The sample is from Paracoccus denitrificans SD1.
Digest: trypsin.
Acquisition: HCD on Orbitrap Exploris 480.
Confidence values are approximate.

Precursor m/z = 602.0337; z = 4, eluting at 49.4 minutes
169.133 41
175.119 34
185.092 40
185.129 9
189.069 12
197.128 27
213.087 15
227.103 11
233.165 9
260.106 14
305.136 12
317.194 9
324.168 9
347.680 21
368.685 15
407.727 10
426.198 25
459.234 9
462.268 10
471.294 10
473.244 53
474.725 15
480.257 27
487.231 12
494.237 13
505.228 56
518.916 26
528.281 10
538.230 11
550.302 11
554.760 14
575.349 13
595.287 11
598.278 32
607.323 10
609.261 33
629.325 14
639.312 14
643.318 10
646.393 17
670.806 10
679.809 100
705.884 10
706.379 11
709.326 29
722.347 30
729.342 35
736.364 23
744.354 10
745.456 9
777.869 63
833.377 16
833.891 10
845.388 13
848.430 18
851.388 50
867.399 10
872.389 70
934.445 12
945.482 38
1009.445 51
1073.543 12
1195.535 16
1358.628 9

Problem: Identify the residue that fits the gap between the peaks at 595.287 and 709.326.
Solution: The separation is 114.039, consistent with asparagine (N) at residue mass 114.043.

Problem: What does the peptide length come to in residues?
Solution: Peptide length = 21 residues.

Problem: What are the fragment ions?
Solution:
y1	175.119
y3	317.194
y4	480.257
y5	595.287
y6	709.326
y7	872.389
y8	1009.445
y8++	505.228
y9++	554.760
y10++	598.278
y11++	679.809
y12++	729.342
y13++	777.869
y13+++	518.916
y16++	934.445
b2	213.087
b5	538.230
b6	609.261
b6++	305.136
b7	722.347
b8	851.388
b8++	426.198
b9++	474.725
y11-H2O++	670.806
b8-H2O	833.377
a2	185.092
internal PV-CO	169.133
internal AL	185.129
internal PV	197.128
internal EP	227.103
internal SVH	324.168
internal YSVH	487.231
internal PSTHA	494.237
internal PSTHAL	607.323

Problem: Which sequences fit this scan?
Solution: {"DPSTHALEPVYSVHYNDYAAR": 0.99}